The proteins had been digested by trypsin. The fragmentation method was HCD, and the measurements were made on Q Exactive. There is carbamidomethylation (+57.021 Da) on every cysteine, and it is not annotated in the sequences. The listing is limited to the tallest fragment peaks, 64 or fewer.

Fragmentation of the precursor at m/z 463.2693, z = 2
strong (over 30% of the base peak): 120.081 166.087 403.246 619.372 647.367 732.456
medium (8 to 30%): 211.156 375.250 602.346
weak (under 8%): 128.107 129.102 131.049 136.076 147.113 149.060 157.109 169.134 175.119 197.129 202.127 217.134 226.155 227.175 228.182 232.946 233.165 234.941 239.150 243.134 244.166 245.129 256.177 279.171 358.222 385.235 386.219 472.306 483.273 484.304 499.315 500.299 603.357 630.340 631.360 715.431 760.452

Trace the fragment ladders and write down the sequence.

The precursor ion at m/z 463.2693 carries charge 2+, so its neutral mass is 924.524 Da.

b series | from N-terminus | start H+ (1.007):
b2 256.177: +255.170 = perhaps R + V (order unknown)
b3 403.246: +147.069 = F
b4 500.299: +97.053 = P
b5 647.367: +147.068 = F
b6 760.452: +113.085 = L/I
Final b -> MH+ less water: 147.07 = F

The steps fix [gap 255.170]FPFLF, where a mass stands for residues that they leave open. Mass does not tell L from I, so L stands for either.

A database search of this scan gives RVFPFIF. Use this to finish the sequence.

- RV: calculated 255.170, observed 255.170
Peptide mass: 924.522 Da (calculated).

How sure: 99%
Fragment assignments: immonium F = 120.08, y1+ = 166.09, FP-CO internal = 217.13, a2+ = 228.18, b2-NH3+ = 239.15, FP internal = 245.13, b2+ = 256.18, y2+ = 279.17, a3+ = 375.25, b3-H2O+ = 385.24, b3-NH3+ = 386.22, b3+ = 403.25, a4+ = 472.31, b4-NH3+ = 483.27, b4+ = 500.30, a5+ = 619.37, b5-NH3+ = 630.34, b5+ = 647.37, a6+ = 732.46, b6+ = 760.45